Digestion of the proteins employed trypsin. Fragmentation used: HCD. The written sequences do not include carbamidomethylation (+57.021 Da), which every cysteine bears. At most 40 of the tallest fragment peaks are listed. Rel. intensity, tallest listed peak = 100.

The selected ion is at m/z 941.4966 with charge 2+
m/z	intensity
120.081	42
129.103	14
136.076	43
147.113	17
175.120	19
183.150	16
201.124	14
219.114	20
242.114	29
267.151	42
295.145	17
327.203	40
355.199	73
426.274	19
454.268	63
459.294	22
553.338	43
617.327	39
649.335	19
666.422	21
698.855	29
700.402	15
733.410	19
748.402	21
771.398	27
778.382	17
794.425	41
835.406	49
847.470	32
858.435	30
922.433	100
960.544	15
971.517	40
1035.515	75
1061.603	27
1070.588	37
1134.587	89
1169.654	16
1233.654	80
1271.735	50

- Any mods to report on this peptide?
  Yes: oxidation on M13.

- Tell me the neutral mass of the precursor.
  1880.979 Da, from (m/z − 1.00728) × 2.

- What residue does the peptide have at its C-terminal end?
  Lysine, K.

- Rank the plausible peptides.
  1) FFPSGLVVLSGGM[Oxidation]DAQLK: firm

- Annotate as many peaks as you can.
  y1: 147.113
y4: 459.294
y7: 778.382
y8: 835.406
y9: 922.433
y10: 1035.515
y11: 1134.587
y12: 1233.654
y12^2: 617.327
y16^2: 794.425
b2: 295.145
b6: 649.335
b7: 748.402
b8: 847.470
y1-18: 129.103
y8-64: 771.398
y9-64: 858.435
y10-64: 971.517
y11-64: 1070.588
y12-64: 1169.654
a2: 267.151
internal LS: 201.124
internal PSG: 242.114
internal PSGL: 355.199
internal PSGLV: 454.268
internal PSGLVV: 553.338
immonium F: 120.081

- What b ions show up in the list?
  b2, b6, b7 and b8.

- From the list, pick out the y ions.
  y1, y4, y7, y8, y9, y10, y11, y12 and y16.

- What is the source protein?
  Proteasomal ATPase-associated factor 1 (PAAF1, Q9BRP4), residues 142 to 159.

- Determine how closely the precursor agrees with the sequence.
  Since the calculated m/z is 941.4926, the error works out to +4.3 ppm.